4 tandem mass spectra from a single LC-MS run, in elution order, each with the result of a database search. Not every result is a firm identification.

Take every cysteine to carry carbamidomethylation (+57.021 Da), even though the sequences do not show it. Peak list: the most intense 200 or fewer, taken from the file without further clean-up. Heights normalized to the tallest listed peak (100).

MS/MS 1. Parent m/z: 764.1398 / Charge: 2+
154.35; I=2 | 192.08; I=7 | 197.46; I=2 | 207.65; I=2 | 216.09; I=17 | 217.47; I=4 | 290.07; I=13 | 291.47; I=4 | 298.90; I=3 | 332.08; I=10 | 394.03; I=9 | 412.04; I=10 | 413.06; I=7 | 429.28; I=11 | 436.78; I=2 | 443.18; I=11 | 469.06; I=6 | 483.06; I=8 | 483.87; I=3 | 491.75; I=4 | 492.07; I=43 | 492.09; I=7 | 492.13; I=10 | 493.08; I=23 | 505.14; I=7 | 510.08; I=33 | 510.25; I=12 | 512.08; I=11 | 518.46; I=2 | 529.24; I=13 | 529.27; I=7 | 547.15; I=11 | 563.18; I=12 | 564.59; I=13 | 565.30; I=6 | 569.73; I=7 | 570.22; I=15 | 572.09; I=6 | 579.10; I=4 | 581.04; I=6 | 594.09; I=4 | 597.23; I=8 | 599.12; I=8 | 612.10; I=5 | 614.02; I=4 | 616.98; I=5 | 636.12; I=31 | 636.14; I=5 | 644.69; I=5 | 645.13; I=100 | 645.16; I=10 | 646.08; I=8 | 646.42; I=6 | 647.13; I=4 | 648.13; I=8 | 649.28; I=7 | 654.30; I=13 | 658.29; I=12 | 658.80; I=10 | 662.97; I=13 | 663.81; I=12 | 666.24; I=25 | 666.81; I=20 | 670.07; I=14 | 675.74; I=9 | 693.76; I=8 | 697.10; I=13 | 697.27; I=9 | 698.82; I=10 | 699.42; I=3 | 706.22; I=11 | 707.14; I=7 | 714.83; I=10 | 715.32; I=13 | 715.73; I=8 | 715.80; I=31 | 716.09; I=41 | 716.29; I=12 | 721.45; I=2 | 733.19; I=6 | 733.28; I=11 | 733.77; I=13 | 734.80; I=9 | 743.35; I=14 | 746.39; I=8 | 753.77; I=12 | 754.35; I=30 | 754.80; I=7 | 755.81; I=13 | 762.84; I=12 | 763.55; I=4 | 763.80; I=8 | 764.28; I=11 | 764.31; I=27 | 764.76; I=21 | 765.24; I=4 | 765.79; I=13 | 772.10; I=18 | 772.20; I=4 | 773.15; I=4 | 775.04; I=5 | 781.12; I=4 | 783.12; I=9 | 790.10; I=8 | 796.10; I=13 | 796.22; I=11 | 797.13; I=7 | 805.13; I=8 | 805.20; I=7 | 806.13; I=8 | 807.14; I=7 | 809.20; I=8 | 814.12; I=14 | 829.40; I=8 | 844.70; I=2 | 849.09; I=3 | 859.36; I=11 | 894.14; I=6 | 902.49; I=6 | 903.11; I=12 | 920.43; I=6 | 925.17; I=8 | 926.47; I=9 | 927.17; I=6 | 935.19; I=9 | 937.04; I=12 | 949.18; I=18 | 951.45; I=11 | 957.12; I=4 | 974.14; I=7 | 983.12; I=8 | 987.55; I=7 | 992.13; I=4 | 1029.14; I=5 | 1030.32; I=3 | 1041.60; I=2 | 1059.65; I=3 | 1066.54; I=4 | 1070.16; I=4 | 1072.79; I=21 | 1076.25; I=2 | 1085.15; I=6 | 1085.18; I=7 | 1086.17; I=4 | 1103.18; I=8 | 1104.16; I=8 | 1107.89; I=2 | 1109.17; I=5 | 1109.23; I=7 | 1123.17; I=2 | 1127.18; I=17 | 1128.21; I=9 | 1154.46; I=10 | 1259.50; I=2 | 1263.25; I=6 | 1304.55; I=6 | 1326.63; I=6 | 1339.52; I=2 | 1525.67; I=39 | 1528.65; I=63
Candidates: no peptide assigned

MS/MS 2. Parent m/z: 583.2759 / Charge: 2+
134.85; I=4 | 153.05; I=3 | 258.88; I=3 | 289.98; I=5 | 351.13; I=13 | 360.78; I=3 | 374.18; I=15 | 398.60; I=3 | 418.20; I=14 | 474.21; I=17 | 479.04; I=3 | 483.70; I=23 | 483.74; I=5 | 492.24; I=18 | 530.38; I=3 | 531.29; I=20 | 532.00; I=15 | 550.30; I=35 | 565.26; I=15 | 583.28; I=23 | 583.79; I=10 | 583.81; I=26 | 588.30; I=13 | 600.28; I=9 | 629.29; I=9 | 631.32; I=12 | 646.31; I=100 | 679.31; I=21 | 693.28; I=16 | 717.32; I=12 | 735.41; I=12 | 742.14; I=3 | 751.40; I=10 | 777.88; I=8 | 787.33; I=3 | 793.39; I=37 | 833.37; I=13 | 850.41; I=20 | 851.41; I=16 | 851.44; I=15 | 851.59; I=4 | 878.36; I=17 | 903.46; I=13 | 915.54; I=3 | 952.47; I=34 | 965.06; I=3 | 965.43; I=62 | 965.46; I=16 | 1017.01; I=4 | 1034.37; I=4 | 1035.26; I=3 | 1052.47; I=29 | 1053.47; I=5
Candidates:
#1 LSDGDMTSALR (0.65)
Explained peaks:
ion	m/z
y9-H2O++	474.21
precursor++	583.28
y7	793.39
y8	850.41
y8 isotope	851.41
b9	878.36
y9	965.43
y10	1052.47
y10 isotope	1053.47

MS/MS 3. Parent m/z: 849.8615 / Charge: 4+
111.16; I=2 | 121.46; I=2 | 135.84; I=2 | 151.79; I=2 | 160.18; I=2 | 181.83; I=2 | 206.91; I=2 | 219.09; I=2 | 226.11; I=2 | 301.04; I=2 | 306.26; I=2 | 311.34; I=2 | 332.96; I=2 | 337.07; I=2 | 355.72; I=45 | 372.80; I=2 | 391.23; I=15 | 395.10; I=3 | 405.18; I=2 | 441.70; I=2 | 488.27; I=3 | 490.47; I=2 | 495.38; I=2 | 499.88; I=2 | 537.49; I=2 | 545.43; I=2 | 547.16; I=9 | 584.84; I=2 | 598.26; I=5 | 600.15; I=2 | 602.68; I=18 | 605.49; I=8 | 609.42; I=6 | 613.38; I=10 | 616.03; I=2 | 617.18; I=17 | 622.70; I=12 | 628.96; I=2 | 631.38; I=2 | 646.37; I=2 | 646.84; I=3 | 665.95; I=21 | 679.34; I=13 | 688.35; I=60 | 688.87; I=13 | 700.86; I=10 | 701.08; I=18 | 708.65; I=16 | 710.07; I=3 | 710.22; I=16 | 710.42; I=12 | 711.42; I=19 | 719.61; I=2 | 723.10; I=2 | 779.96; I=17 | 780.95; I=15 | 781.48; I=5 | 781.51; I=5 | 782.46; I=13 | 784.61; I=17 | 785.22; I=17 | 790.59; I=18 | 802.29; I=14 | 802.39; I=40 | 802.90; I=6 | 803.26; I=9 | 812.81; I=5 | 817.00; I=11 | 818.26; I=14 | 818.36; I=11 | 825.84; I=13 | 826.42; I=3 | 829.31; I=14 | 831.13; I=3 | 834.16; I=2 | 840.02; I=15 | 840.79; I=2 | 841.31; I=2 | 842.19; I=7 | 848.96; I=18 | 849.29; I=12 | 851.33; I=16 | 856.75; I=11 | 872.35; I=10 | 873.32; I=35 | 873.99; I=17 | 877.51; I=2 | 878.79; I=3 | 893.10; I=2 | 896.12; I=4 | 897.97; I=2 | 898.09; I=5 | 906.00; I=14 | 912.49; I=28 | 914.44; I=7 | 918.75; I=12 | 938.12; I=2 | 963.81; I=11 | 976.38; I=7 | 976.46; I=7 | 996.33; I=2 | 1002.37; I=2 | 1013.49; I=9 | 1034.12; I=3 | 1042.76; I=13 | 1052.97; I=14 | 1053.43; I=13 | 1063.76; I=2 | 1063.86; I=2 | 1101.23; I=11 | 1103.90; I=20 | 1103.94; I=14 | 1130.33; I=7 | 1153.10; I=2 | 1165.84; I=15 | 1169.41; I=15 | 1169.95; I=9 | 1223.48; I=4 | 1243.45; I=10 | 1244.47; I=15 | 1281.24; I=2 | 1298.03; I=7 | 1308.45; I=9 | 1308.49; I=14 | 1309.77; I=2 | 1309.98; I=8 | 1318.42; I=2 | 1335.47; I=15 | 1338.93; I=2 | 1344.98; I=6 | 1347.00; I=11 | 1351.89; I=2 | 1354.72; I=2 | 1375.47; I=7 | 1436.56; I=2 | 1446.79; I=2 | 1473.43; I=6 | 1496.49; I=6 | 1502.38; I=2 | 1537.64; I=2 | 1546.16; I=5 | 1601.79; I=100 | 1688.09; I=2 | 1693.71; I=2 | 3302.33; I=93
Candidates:
#1 APDTNKEDDSKDNDSESDY[Phospho]MFMAPGAGAIPK (0.40)
Explained peaks:
ion	m/z
y8++	355.72
y9++	391.23
y7	613.38
y8	710.42
b20+++	779.96
y15++	818.36
b16-H2O++	872.35
y10	912.49
b19++	1103.90
b20++	1169.41
b22++	1308.49
b23-NH3++	1335.47

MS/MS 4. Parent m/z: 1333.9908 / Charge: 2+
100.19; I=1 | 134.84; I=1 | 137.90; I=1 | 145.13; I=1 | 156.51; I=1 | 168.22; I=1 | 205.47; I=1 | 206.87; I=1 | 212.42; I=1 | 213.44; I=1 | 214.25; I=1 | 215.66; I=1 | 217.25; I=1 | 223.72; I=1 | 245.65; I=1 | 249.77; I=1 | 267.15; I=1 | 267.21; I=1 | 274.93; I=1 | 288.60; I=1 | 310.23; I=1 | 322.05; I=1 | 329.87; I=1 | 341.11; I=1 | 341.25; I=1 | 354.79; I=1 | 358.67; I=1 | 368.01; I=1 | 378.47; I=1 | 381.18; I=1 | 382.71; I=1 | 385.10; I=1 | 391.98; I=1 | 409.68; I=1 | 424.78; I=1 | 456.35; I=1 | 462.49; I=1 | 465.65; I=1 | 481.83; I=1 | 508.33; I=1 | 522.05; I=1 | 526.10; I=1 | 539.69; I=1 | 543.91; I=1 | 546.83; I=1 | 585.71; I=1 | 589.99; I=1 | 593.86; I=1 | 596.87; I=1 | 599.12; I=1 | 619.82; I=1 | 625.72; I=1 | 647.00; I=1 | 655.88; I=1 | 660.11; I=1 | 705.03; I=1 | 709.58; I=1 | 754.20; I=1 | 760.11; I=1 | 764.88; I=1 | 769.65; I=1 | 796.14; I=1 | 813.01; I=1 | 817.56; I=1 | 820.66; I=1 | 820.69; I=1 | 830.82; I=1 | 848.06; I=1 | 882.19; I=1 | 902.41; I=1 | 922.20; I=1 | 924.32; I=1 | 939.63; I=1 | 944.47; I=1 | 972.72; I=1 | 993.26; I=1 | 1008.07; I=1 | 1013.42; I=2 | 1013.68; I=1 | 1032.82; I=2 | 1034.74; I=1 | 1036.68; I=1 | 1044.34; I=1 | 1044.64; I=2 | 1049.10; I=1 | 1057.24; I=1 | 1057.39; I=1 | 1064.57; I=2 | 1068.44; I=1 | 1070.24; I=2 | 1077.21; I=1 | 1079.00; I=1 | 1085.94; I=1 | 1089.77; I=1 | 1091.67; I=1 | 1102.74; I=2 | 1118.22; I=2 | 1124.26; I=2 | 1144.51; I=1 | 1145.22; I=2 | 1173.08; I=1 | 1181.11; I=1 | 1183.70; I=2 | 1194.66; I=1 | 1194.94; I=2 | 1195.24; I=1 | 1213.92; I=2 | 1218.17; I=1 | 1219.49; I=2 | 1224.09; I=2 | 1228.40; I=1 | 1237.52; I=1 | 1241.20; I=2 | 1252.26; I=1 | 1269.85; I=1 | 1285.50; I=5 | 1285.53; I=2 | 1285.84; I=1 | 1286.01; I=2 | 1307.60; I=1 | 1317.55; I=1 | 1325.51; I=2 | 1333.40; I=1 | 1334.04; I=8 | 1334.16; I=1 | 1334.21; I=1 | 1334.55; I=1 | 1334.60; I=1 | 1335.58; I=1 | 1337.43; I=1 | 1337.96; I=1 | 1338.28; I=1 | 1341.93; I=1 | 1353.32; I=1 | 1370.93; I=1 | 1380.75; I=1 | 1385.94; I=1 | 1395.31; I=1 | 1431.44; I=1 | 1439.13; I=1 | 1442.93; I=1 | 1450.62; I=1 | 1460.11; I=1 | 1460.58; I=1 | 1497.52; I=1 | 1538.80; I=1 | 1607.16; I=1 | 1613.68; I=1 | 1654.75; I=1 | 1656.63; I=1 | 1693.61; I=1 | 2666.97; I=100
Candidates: not identified

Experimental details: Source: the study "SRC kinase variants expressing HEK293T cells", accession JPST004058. The sample analysed here came from Homo sapiens. Sample details: strain: HEK293T; material: cell lysate; extract: TiO2 phosphopeptide enrichment; genotype: GFP only (control). The digest was prepared with trypsin.